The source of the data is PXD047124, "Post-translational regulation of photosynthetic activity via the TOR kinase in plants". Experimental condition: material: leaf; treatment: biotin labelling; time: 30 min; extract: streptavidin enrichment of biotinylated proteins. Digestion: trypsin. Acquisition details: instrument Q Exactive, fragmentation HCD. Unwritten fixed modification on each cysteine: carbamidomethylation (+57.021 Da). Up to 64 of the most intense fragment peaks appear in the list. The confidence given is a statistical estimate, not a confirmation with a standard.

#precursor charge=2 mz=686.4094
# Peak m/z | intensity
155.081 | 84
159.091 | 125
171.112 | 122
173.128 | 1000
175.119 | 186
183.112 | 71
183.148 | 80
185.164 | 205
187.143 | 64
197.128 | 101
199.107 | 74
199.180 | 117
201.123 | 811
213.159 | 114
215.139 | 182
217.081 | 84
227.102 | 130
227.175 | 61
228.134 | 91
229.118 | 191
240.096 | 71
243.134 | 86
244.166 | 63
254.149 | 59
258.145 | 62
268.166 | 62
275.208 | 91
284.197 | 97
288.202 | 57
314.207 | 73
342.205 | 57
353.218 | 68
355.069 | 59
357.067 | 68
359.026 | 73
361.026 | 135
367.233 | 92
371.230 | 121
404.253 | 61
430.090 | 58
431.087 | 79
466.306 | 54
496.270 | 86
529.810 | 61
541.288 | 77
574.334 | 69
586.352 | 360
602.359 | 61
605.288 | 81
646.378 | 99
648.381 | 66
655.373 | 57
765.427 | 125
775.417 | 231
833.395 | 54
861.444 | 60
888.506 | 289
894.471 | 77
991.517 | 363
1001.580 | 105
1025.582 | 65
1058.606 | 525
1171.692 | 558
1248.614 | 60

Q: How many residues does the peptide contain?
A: Its length is 12 residues.

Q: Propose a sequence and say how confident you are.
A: TVLGLIEELEKK (99%)

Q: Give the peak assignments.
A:
173.128 a2
201.123 b2
1171.692 y10
1058.606 y9
586.352 y10 2+
888.506 y7
775.417 y6
185.164 int. VL-CO
215.139 int. IE-CO
171.112 int. LG
371.230 b4
199.180 int. LI-CO
213.159 int. VL
1001.580 y8
646.378 y5
284.197 int. LGL
275.208 y2
243.134 int. IE
314.207 b3
183.112 b2-H2O
353.218 b4-H2O
258.145 int. EK
529.810 y9 2+
404.253 y3
227.175 int. LI
466.306 b5-H2O
Further peaks fit a co-eluting peptide: LDLVGPIVEQPEYNLLSR (3+), giving y1 175.119, b2 229.118, b3 342.205, y5 602.359, y6 765.427, y7 894.471, y8 991.517